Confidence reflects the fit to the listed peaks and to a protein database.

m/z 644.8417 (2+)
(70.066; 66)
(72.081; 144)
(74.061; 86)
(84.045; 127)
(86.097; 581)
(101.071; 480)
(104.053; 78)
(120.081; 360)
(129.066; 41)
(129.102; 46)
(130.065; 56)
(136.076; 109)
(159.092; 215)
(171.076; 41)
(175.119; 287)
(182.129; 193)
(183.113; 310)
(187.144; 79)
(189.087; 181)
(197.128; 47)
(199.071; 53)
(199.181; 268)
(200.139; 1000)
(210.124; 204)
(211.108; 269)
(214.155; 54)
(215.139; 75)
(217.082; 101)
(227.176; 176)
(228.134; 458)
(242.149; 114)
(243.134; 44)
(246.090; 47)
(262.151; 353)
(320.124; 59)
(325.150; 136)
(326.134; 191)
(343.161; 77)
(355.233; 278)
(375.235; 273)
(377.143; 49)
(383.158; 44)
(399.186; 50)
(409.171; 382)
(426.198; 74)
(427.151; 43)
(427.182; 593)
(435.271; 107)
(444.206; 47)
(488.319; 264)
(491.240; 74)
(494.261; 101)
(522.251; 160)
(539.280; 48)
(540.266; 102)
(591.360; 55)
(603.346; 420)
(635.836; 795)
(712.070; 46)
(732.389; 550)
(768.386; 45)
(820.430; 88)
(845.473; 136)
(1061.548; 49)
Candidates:
  QVDTLEDLLSR - secure, 99%
Calculated mass: 1287.6670 Da
Precursor error: +1.4 ppm
Organism: Cryptococcus neoformans
Residues the ladder does not order: Q1-V2
Peaks accounted for:
(70.066; 66) "unknown"
(72.081; 144) "V immonium"
(74.061; 86) "T immonium"
(84.045; 127) "E-H2O immonium"
(86.097; 581) "L/I immonium"
(101.071; 480) "a(1)"
(104.053; 78) "unknown"
(120.081; 360) "unknown"
(129.066; 41) "unknown"
(129.102; 46) "unknown"
(130.065; 56) "unknown"
(136.076; 109) "unknown"
(159.092; 215) "unknown"
(171.076; 41) "unknown"
(175.119; 287) "y(1)"
(182.129; 193) "unknown"
(183.113; 310) "unknown"
(187.144; 79) "internal TL-CO"
(189.087; 181) "internal DT-CO"
(197.128; 47) "internal TL-H2O"
(199.071; 53) "internal DT-H2O"
(199.181; 268) "internal LL-CO"
(200.139; 1000) "a(2)"
(210.124; 204) "b(2)-H2O"
(211.108; 269) "b(2)-NH3"
(214.155; 54) "unknown"
(215.139; 75) "internal TL"
(217.082; 101) "internal DT"
(227.176; 176) "internal LL"
(228.134; 458) "b(2)"
(242.149; 114) "unknown"
(243.134; 44) "internal LE"
(246.090; 47) "unknown"
(262.151; 353) "y(2)"
(320.124; 59) "unknown"
(325.150; 136) "b(3)-H2O"
(326.134; 191) "b(3)-NH3"
(343.161; 77) "b(3)"
(355.233; 278) "unknown"
(375.235; 273) "y(3)"
(377.143; 49) "unknown"
(383.158; 44) "unknown"
(399.186; 50) "unknown"
(409.171; 382) "unknown"
(426.198; 74) "b(4)-H2O"
(427.151; 43) "unknown"
(427.182; 593) "b(4)-NH3"
(435.271; 107) "unknown"
(444.206; 47) "b(4)"
(488.319; 264) "y(4)"
(491.240; 74) "unknown"
(494.261; 101) "unknown"
(522.251; 160) "unknown"
(539.280; 48) "b(5)-H2O"
(540.266; 102) "b(5)-NH3"
(591.360; 55) "unknown"
(603.346; 420) "y(5)"
(635.836; 795) "precursor-H2O^2"
(712.070; 46) "unknown"
(732.389; 550) "y(6)"
(768.386; 45) "unknown"
(820.430; 88) "unknown"
(845.473; 136) "y(7)"
(1061.548; 49) "y(9)"

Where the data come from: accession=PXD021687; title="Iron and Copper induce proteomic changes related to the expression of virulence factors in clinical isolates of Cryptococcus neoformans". The sample was sourced from Cryptococcus neoformans VNI. The sample: strain: clinical isolate 2807 (VNI); material: cytoplasmic protein extract of yeast cells; medium: minimal medium. Enzyme used for proteolysis: trypsin. Measurements were performed with Q Exactive HF as the instrument.